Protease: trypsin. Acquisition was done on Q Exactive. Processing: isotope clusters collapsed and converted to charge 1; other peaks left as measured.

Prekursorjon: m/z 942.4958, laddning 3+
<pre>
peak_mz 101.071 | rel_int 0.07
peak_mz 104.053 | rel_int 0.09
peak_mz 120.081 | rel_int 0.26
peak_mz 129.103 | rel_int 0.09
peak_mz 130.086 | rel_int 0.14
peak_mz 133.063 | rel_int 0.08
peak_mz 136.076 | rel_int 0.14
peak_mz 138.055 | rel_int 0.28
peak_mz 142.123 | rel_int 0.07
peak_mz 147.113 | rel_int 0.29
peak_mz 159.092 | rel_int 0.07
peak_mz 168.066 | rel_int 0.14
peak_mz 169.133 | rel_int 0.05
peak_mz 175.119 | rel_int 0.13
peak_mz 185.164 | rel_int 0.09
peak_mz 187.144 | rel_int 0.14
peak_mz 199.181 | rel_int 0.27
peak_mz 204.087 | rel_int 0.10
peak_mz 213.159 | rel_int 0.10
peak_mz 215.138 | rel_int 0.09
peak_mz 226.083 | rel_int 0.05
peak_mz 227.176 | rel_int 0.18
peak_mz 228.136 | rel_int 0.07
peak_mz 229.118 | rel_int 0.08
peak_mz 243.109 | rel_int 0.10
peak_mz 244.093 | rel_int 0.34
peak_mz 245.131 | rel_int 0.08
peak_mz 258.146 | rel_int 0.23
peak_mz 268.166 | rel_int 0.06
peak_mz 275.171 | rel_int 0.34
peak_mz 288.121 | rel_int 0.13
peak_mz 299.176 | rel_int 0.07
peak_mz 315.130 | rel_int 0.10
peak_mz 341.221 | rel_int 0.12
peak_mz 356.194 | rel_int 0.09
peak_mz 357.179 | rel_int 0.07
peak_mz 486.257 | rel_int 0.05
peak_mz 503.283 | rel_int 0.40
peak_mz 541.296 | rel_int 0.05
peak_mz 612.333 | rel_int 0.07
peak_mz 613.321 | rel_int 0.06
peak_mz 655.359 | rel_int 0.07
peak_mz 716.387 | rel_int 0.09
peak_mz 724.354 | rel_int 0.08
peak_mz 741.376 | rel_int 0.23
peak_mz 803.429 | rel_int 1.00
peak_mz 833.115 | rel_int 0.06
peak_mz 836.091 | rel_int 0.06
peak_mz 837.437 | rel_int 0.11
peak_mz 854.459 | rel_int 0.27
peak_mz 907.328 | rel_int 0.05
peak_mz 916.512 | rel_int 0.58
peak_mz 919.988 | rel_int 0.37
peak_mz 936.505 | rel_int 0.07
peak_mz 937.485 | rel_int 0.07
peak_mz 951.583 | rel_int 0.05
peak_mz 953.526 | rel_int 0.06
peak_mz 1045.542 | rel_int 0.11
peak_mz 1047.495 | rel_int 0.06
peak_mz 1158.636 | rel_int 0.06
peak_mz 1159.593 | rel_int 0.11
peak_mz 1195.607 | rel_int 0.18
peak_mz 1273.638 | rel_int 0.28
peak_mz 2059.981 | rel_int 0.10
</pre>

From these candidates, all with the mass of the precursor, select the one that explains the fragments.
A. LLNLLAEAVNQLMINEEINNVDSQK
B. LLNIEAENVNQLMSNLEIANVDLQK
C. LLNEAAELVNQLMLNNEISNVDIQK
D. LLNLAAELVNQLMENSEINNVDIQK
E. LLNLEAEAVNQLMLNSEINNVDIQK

(C)
The counts of b and y ions that match are 4 for A, 6 for B, 16 for C, 8 for D and 10 for E.

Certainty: almost certain
Marked peaks:
| m/z | ion |
|---|---|
| 101.071 | Q immonium |
| 104.053 | M immonium |
| 129.103 | y1-H2O |
| 130.086 | y1-NH3 |
| 147.113 | y1 |
| 185.164 | internal LV-CO |
| 199.181 | a2 |
| 213.159 | internal LV |
| 226.083 | internal NE-H2O |
| 227.176 | b2 |
| 228.136 | internal LN |
| 229.118 | internal DI |
| 243.109 | internal NQ |
| 244.093 | internal NE |
| 245.131 | internal LM |
| 258.146 | y2-NH3 |
| 275.171 | y2 |
| 315.130 | internal NEA |
| 341.221 | b3 |
| 356.194 | internal NQL |
| 357.179 | internal LNE |
| 486.257 | y4-NH3 |
| 503.283 | y4 |
| 541.296 | b5 |
| 612.333 | b6 |
| 716.387 | y6 |
| 724.354 | b7-NH3 |
| 741.376 | b7 |
| 803.429 | y7 |
| 837.437 | b8-NH3 |
| 854.459 | b8 |
| 916.512 | y8 |
| 953.526 | b9 |
| 1045.542 | y9 |
| 1159.593 | y10 |
| 1273.638 | y11 |